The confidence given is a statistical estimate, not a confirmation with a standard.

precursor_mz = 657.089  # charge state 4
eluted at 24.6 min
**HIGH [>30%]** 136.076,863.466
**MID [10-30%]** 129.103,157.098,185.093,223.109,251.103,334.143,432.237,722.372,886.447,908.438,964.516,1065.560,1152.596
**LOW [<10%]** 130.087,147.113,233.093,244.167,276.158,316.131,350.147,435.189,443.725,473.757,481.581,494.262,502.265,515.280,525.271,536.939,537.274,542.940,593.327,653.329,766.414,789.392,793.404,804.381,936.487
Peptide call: KEKPM(ox)LHNVPHDPSLPGQWEAAK - low, 60% or something else - low, 40%
Neutral mass: 2624.327 Da
Peak annotations:
mz,ion
147.113,y1
789.392,y7
886.447,y8
443.725,y8(2+)
481.581,b12(3+)
542.940,b14(3+)
129.103,y1-H2O
130.087,y1-NH3
Apparently also in the isolation window: GDSM(ox)DAEVAFEK [z=2] - y2 276.158, y4 494.262, y5 593.327, y6 722.372, y8 908.438

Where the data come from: The sample analysed here came from Saccharomyces cerevisiae. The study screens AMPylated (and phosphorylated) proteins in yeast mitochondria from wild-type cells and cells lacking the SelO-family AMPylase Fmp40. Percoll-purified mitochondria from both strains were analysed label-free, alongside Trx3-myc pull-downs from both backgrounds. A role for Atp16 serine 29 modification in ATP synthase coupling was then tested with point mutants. The sample: material: mitochondria; genotype: fmp40 deletion; method: Orbitrap Exploris 480, DDA positive mode. enzyme=trypsin. These are HCD spectra.